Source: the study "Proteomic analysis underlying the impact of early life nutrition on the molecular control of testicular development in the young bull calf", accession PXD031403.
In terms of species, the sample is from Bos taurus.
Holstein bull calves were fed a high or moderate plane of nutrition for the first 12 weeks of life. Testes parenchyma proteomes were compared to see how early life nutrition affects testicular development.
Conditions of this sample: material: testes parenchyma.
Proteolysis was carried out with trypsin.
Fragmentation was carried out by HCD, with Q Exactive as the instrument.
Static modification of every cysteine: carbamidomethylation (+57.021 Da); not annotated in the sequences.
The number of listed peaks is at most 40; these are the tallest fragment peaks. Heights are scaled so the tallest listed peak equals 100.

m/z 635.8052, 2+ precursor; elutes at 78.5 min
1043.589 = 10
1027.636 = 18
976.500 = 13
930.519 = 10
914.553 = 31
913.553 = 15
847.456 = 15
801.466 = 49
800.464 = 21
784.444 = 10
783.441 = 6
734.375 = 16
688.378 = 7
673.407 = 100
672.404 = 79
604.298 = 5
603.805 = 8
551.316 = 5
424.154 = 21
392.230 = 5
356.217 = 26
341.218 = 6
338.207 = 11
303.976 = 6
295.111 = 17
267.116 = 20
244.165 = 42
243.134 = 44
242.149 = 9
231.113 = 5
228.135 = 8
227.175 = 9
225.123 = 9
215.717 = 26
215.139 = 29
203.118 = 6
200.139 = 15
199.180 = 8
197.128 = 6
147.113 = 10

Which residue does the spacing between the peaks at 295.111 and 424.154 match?
Gap: 129.043 | Match: glutamate (E) | Residue mass: 129.043

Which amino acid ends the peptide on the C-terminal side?
It is lysine (K).

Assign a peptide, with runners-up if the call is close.
M(ox)FEIVFEDPK
Probability correct: 0.99

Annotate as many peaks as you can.
y2+ (244.165); b3+ (424.154); a2+ (267.116); b2+ (295.111); y6+ (734.375); y7+ (847.456); y8+ (976.500); y1+ (147.113); parent-CH4SO++ (603.805); b2-CH4SO+ (231.113)
Looks chimeric with: ELLLQPVTISR [z=2] - b2+ (243.134); b3+ (356.217); y6+ (672.404); y7+ (800.464); y8+ (913.553)